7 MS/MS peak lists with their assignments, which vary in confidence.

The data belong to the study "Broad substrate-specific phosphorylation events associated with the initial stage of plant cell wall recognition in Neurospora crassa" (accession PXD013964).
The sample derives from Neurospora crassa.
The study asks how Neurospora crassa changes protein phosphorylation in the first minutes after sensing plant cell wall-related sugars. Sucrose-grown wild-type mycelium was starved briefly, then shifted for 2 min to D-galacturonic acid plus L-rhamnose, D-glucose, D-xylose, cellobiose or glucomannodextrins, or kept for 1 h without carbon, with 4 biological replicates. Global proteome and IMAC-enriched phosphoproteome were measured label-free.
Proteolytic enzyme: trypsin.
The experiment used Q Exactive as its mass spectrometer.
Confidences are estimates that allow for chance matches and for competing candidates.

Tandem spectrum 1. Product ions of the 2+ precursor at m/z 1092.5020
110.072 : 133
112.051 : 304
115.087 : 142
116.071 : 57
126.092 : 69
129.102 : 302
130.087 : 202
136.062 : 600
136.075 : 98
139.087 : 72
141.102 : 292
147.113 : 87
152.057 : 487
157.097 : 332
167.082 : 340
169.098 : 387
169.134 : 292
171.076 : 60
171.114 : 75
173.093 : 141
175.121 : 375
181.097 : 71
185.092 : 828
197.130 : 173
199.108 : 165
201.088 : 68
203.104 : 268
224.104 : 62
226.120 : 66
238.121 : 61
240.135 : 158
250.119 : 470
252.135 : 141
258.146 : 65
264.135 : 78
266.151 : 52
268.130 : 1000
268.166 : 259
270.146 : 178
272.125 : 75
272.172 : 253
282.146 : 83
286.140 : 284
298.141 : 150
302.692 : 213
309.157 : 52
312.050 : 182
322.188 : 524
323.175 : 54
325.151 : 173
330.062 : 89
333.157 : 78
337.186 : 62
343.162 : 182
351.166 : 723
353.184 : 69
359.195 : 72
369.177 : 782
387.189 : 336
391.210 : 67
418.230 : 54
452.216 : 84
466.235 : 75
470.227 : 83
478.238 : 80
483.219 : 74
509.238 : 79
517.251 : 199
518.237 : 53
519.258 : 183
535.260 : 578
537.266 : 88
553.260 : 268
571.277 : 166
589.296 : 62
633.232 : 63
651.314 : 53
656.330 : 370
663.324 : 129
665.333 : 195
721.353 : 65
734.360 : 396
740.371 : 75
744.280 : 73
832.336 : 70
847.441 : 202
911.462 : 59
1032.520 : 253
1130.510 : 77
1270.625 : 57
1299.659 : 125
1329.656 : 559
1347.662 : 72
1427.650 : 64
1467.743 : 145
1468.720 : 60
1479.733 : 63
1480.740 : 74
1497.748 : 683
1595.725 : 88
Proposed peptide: TTPSTTPAPAEGQIAQGSS[+79.9663]FR 90%; or TTPSTTPAPAEGQIAQGS[+79.9663]SFR 5%
The doubt is over which residue is modified.
Formula: C89H143N26O36P
Cleavages seen: 9 of 20
Residues the ladder does not order: P3-S4, P7-A8, P9-E11, G12-I14, A15-Q16, G17-S19
Assigned peaks for the first candidate:
175.121 → y1
185.092 → b2-H2O
203.104 → b2
240.135 → int. APA
252.135 → int. TPA-H2O
266.151 → int. PAP
268.130 → int. TPS-H2O
270.146 → int. TPA
282.146 → b3-H2O
286.140 → int. TPS
298.141 → int. PAE
322.188 → y2
337.186 → int. PAPA
359.195 → a4
369.177 → b4-H2O
387.189 → b4
391.210 → y3-H3PO4
466.235 → int. PAPAE
470.227 → b5-H2O
478.238 → y4-H3PO4
483.219 → int. PAEGQ
535.260 → y5-H3PO4
571.277 → b6-H2O
633.232 → y5
663.324 → y6-H3PO4
665.333 → y13-H3PO4++
734.360 → y7-H3PO4
744.280 → y6-NH3
832.336 → y7
847.441 → y8-H3PO4
1032.520 → y10-H3PO4
1130.510 → y10
1329.656 → y13-H3PO4
1427.650 → y13
1497.748 → y15-H3PO4
1595.725 → y15

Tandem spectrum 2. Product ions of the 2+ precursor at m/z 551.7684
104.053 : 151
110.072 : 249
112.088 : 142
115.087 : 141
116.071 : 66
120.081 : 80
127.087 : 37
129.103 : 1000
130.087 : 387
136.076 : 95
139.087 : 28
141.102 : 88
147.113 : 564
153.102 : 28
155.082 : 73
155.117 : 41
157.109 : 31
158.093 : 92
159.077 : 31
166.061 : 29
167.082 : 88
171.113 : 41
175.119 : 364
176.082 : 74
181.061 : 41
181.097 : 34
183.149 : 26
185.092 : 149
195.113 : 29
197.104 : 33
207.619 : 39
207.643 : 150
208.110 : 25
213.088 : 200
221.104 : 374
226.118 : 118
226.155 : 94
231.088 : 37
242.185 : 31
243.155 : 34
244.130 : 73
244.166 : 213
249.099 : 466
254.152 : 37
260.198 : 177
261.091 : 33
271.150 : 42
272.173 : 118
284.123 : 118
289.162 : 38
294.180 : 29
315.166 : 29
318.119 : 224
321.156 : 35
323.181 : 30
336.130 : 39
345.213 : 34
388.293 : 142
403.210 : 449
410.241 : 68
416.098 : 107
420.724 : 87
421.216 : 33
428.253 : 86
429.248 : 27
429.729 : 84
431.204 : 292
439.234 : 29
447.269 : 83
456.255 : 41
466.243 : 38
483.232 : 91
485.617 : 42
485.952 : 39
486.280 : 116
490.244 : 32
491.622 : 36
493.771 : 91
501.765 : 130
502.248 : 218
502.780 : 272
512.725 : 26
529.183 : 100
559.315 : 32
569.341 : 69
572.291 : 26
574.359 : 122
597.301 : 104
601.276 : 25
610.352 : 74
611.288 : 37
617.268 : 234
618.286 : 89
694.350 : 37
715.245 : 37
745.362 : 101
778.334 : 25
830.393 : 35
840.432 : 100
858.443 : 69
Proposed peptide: [-17.0265]-QHS[+79.9663]LADKLK 99%
Formula: C45H76N13O17P
Cleavages seen: 6 of 8
Residues the ladder does not order: Q1-H2, A5-D6
Assigned peaks:
110.072 → immonium H
129.103 → y1-H2O
130.087 → y1-NH3
147.113 → y1
221.104 → a2
231.088 → b2-H2O
242.185 → y2-H2O
249.099 → b2
260.198 → y2
315.166 → int. ADK
318.119 → b3-H3PO4
388.293 → y3
416.098 → b3
428.253 → int. LADK
429.729 → b8-H3PO4++
431.204 → b4-H3PO4
447.269 → y8-H3PO4++
502.248 → b5-H3PO4
502.780 → prec-H3PO4++
529.183 → b4
574.359 → y5
617.268 → b6-H3PO4
715.245 → b6
745.362 → b7-H3PO4
858.443 → b8-H3PO4

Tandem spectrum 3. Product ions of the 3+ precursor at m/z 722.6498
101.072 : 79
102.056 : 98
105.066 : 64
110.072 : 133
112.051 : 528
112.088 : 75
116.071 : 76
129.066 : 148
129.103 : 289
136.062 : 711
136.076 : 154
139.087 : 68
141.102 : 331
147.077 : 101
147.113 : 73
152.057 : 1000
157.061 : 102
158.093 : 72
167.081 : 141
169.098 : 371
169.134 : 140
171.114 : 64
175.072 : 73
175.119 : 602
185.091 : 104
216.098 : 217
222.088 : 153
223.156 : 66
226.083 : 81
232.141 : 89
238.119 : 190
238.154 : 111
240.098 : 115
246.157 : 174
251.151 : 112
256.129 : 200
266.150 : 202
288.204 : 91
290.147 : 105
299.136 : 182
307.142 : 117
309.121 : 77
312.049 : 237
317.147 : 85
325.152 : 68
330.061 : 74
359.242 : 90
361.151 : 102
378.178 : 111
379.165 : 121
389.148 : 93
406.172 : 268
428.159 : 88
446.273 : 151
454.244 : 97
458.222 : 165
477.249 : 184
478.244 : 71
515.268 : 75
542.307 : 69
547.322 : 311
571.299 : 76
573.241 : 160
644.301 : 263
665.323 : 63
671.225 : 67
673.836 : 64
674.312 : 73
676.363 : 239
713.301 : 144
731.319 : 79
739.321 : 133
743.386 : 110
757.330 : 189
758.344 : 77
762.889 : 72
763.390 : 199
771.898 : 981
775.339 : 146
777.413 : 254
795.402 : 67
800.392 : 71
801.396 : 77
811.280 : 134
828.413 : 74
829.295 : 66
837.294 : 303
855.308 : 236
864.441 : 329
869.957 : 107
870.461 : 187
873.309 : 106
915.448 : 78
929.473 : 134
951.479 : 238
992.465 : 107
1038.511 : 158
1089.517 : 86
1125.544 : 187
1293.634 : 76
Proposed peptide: RS[+79.9663]MTDTTPASSSSTETSALR 65%; or RSMT[+79.9663]DTTPASSSSTETSALR 35%
The doubt is over which residue is modified.
Assigned peaks for the first candidate:
102.056 → immonium E
112.088 → immonium R-NH3
158.093 → y1-NH3
175.119 → y1
238.119 → int. PAS-H2O
256.129 → int. PAS
288.204 → y2
359.242 → y3
428.159 → b7-H2O++
446.273 → y4
458.222 → b4-H3PO4
547.322 → y5
671.225 → b5
676.363 → y6
775.339 → b7-H3PO4
777.413 → y7
855.308 → b7-H2O
864.441 → y8
951.479 → y9
1038.511 → y10
1125.544 → y11
1293.634 → y13

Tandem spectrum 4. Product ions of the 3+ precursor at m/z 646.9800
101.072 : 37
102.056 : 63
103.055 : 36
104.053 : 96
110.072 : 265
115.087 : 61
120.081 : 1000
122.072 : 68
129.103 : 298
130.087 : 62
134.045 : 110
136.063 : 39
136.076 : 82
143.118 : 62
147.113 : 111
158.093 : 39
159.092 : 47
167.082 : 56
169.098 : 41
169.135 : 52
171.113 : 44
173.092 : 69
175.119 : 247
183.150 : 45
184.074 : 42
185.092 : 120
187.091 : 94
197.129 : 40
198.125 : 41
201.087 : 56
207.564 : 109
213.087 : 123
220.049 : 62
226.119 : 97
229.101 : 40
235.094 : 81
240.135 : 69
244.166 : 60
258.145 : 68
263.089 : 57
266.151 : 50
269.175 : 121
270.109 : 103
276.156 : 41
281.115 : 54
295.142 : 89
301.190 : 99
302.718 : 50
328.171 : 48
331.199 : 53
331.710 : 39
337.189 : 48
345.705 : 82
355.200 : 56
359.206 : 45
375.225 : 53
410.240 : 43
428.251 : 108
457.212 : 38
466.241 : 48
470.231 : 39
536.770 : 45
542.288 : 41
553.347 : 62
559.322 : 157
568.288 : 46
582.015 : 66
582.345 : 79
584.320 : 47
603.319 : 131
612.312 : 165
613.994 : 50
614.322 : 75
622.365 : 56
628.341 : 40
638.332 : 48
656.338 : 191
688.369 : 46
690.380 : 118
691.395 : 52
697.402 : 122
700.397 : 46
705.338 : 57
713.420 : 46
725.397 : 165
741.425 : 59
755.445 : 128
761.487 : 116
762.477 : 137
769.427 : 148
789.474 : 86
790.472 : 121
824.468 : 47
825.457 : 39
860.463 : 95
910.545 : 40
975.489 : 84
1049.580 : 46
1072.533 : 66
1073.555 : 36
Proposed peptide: TSRDT[+79.9663]LIPDGLSPMVEK 50%; or TS[+79.9663]RDTLIPDGLSPMVEK 20%; or T[+79.9663]SRDTLIPDGLSPMVEK 20%
The doubt is over which residue is modified.
Assigned peaks for the first candidate:
102.056 → immonium E
104.053 → immonium M
129.103 → y1-H2O
130.087 → y1-NH3
147.113 → y1
258.145 → y2-H2O
276.156 → y2
375.225 → y3
536.770 → y10++
603.319 → y5
614.322 → prec-H3PO4+++
656.338 → b6-H3PO4
769.427 → b7-H3PO4
860.463 → y8
975.489 → y9
1072.533 → y10

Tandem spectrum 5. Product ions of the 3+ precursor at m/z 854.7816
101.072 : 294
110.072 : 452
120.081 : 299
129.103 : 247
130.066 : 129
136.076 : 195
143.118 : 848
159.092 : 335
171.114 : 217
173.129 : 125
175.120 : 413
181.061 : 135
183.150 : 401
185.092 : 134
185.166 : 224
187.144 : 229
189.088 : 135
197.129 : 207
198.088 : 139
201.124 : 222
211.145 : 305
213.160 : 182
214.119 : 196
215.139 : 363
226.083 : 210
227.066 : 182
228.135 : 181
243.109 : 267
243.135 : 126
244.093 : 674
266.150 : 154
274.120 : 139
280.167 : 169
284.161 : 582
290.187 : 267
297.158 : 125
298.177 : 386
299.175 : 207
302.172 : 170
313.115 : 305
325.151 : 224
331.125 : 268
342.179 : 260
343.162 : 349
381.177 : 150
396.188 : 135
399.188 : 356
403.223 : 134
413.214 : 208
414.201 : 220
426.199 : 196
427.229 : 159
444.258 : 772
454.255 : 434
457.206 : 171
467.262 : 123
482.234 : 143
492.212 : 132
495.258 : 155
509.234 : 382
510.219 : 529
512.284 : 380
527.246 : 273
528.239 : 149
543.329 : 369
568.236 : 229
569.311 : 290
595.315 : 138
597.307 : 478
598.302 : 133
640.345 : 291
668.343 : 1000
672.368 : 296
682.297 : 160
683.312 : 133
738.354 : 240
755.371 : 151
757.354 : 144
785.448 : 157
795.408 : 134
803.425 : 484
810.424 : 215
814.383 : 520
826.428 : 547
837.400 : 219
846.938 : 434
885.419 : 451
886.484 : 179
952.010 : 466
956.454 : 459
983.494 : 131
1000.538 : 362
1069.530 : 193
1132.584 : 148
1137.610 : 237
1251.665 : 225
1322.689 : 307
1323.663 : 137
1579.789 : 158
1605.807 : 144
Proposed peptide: STITSVAWHPNSVLLAAGSTDAHAR 90%
Formula: C111H176N34O36
Cleavages seen: 11 of 24
Residues the ladder does not order: S1-T2, S5-H9, P10-L14, S19-D21, A22-A24
Assigned peaks:
110.072 → immonium H
159.092 → immonium W
175.120 → y1
189.088 → b2
284.161 → b3-H2O
302.172 → b3
399.188 → y8-NH3++
403.223 → b4
454.255 → y4
757.354 → y7
795.408 → b15-NH3++
814.383 → y8
885.419 → y9
956.454 → y10
983.494 → b9
1069.530 → y11

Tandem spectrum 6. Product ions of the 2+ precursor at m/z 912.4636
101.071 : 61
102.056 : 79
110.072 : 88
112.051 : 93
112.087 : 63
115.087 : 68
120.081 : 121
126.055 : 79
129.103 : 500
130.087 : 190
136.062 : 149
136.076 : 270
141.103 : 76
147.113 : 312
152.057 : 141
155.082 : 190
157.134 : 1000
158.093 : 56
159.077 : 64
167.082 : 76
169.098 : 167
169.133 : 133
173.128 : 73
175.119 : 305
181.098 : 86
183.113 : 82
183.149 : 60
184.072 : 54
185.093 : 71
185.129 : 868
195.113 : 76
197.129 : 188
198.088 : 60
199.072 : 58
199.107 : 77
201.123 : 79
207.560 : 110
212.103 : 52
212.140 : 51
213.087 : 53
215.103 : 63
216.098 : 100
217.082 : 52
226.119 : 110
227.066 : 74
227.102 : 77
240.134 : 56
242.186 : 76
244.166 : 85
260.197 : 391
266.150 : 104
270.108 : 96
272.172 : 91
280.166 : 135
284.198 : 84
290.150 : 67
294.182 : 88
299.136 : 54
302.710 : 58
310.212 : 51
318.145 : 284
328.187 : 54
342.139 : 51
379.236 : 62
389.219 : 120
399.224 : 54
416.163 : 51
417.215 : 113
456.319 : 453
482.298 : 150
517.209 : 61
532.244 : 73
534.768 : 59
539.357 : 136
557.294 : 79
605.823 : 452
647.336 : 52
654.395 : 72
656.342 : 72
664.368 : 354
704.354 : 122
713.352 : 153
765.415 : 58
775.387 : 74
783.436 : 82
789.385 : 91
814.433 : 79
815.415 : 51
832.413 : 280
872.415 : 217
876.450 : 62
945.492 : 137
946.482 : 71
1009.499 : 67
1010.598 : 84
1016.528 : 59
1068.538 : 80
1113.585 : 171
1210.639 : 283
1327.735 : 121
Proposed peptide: AIVDPGYVKEDT[+79.9663]PVLK 99%
Formula: C80H131N18O28P
Cleavages seen: 7 of 15
Residues the ladder does not order: A1-I2, P5-V8, K9-T12, P13-V14
Assigned peaks:
102.056 → immonium E
129.103 → y1-H2O
130.087 → y1-NH3
136.076 → immonium Y
147.113 → y1
157.134 → a2
185.129 → b2
242.186 → y2-H2O
260.197 → y2
270.108 → int. DPG
284.198 → b3
310.212 → int. PVL
318.145 → int. PGY
328.187 → int. IVD
399.224 → b4
417.215 → int. PGYV
456.319 → y4
539.357 → y5-H3PO4
664.368 → y12-H3PO4++
704.354 → y12-H2O++
713.352 → y12++
1009.499 → y8
1010.598 → y9-H3PO4
1327.735 → y12-H3PO4

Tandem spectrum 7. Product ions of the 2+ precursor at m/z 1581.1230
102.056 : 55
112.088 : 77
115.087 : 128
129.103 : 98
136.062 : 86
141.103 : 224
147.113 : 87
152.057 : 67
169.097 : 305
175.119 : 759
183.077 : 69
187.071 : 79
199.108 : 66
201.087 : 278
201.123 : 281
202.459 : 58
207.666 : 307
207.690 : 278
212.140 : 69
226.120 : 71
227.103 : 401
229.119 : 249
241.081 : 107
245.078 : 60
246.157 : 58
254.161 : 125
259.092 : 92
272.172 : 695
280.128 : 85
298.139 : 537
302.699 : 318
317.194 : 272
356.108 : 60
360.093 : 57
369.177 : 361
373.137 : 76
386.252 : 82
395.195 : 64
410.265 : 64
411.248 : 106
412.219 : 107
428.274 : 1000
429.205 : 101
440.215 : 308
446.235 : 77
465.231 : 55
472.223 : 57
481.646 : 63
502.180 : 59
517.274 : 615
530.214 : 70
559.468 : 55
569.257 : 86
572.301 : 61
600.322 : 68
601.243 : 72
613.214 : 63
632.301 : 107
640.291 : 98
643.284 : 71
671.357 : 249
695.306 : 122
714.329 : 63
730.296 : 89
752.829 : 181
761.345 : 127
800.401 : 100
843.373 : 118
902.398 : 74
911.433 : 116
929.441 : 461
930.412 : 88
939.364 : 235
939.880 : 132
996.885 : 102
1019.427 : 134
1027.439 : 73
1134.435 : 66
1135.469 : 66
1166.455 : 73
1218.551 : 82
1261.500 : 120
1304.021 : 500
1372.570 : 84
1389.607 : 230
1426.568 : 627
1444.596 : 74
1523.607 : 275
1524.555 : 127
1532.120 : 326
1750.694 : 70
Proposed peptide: DLIDGEAELDDEEDDES[+79.9663]FDEEAGDRPR 90%
Formula: C124H186N33O62P
Cleavages seen: 13 of 26
Residues the ladder does not order: I3-E6, L9-E13, D14-D19, G23-D24
Assigned peaks:
102.056 → immonium E
112.088 → immonium R-NH3
175.119 → y1
183.077 → int. EA-H2O
187.071 → int. GE
201.087 → int. EA
201.123 → a2
229.119 → b2
241.081 → int. EE-H2O
245.078 → int. DE
254.161 → y2-H2O
259.092 → int. EE
272.172 → y2
373.137 → int. DGEA
410.265 → y3-H2O
411.248 → y3-NH3
428.274 → y3
600.322 → y5
643.284 → b6
671.357 → y6
714.329 → b7
752.829 → y13-H3PO4++
800.401 → y7
843.373 → b8
911.433 → y8-H2O
929.441 → y8
939.364 → y16-H3PO4++
996.885 → y17-H3PO4++
1027.439 → y9-NH3
1304.021 → y23-H3PO4++
1389.607 → y12-H3PO4
1426.568 → b13-H2O
1444.596 → b13
1523.607 → y26++
1532.120 → prec-H3PO4++